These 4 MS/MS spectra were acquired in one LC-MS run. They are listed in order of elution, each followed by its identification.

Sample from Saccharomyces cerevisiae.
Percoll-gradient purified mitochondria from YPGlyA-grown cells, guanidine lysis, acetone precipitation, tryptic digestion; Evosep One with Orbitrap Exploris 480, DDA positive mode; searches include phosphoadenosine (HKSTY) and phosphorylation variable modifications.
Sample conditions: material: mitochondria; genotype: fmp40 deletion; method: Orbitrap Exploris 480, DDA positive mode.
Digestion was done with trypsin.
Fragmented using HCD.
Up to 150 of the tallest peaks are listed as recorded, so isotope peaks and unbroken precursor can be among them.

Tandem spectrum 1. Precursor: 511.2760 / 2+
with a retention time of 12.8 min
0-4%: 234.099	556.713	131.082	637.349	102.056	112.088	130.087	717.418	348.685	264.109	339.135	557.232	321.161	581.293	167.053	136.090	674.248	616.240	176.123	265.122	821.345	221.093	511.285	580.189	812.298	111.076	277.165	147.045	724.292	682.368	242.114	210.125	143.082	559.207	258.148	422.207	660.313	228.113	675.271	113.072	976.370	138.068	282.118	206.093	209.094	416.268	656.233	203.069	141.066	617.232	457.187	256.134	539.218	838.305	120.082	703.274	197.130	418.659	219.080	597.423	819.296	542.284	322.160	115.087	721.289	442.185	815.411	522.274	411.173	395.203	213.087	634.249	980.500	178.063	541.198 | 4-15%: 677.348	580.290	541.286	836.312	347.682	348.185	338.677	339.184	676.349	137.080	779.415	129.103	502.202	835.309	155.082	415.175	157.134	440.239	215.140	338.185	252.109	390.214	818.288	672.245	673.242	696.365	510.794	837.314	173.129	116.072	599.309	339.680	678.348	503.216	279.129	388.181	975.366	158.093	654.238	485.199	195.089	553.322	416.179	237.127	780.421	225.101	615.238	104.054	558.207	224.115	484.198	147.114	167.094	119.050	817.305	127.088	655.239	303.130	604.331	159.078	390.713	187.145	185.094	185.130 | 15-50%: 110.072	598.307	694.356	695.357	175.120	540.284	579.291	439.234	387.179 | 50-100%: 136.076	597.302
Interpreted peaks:
175.120 → y1 +R
416.268 → y3 +LQ
553.322 → y4 +H
277.165 → y4^2
682.368 → y5 +E
779.415 → y6 +P
390.214 → y6^2
158.093 → y1-17
102.056 → a1
215.140 → a2
110.072 → imm H
112.088 → imm R-17
111.076 → imm H iso1
176.123 → y1 iso1
390.713 → y6^2 iso1
780.421 → y6 iso1
Best match: ELPEHLQR - very likely, 90%
Theoretical neutral mass: 1020.5352 Da
Bonds covered: 5 of 7
Protein's organism: Saccharomyces cerevisiae

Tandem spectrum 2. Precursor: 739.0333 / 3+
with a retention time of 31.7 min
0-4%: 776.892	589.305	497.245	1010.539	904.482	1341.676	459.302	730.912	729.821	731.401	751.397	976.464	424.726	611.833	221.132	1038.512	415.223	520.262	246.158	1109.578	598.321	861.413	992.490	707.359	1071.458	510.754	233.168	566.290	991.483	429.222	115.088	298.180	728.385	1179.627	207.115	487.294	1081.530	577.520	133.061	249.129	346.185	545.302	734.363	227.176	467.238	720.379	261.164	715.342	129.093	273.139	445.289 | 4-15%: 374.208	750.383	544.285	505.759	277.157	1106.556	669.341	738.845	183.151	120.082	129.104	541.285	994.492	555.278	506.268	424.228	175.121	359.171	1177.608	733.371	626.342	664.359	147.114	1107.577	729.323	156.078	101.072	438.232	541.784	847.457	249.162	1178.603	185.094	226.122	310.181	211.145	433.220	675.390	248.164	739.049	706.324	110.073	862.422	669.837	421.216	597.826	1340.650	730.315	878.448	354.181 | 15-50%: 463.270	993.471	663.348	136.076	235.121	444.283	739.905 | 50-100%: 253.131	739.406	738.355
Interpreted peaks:
147.114 → y1 +K
310.181 → y2 +Y
438.232 → y3 +Q
566.290 → y4 +Q
663.348 → y5 +P
750.383 → y6 +S
878.448 → y7 +Q
993.471 → y8 +D
497.245 → y8^2
1106.556 → y9 +L
1177.608 → y10 +A
589.305 → y10^2
1340.650 → y11 +Y
359.171 → b3 +RSD
544.285 → b5 +GK
728.385 → b7 +PS
1038.512 → b9 +FY
555.278 → b10^2 +A
669.341 → b12^2 +LD
733.371 → b13^2 +Q
776.892 → b14^2 +S
129.104 → y1-18
421.216 → y3-17
861.413 → y7-17
976.464 → y8-17
429.222 → b8-18^2
510.754 → b9-18^2
354.181 → internal-PQQ
101.072 → imm Q
120.082 → imm F
136.076 → imm Y
669.837 → b12^2 iso1
1178.603 → y10 iso1
Best match: RSDGKPSFYALDQSPQQYK - near certain, 99%
Theoretical neutral mass: 2214.0705 Da
Bonds covered: 14 of 18
Protein's organism: Saccharomyces cerevisiae

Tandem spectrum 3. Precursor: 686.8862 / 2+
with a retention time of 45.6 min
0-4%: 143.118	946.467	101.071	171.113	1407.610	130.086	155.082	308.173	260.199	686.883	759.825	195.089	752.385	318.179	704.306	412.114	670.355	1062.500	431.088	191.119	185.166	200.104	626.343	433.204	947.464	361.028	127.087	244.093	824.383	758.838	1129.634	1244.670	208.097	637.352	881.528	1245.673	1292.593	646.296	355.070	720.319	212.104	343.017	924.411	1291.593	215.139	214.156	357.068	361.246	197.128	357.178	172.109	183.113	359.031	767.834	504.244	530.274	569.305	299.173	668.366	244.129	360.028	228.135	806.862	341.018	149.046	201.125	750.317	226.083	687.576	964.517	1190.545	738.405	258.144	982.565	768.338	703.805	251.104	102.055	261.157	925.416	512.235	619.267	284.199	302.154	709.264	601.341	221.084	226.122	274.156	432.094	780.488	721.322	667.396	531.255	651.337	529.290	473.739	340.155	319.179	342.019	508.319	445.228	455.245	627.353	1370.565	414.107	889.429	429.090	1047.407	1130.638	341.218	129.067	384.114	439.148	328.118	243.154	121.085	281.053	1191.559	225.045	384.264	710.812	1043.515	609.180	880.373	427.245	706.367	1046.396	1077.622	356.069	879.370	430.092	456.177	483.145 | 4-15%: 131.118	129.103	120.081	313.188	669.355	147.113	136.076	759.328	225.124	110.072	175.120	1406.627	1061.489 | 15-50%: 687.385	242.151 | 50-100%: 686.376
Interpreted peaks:
175.120 → y1 +R
667.396 → y5
780.488 → y6 +I
881.528 → y7 +T
982.565 → y8 +T
1129.634 → y9 +F
1244.670 → y10 +D
244.129 → b2 +KD
706.367 → b6
384.264 → y3-17
226.122 → b2-18
686.883 → parent^2
102.055 → imm E
110.072 → imm H
120.081 → imm F
121.085 → imm F iso1
1130.638 → y9 iso1
1245.673 → y10 iso1
Best match: KDFTTIEHLLR - very likely, 90%
Theoretical neutral mass: 1371.7510 Da
Bonds covered: 7 of 10
Protein's organism: Saccharomyces cerevisiae

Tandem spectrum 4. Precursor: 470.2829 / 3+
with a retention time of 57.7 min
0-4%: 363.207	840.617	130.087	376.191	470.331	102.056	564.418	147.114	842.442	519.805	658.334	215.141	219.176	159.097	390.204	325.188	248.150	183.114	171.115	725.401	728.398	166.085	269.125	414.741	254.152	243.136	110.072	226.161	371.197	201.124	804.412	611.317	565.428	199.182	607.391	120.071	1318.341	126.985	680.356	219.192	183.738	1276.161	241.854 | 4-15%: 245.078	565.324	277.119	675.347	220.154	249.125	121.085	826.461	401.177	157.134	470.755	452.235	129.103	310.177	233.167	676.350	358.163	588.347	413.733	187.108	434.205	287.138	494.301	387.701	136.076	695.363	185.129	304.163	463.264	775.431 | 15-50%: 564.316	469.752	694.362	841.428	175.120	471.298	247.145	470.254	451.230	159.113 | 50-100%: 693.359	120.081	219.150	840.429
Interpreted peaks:
175.120 → y1 +R
588.347 → y6
725.401 → y7 +H
363.207 → y7^2
826.461 → y8 +T
413.733 → y8^2
463.264 → y9^2 +V
519.805 → y10^2 +I
187.108 → b2 +SV
159.113 → a2
110.072 → imm H
Best match: SVIAIVTHGVLSGR - very likely, 90%
Theoretical neutral mass: 1407.8198 Da
Bonds covered: 7 of 13
Protein's organism: Saccharomyces cerevisiae
Probable second peptide in the scan: VFELFER, 2+, precursor 470.25. Ions: b2 247.145, y2 304.163, y3 451.230, y4 564.316, y5 693.359, y6 840.429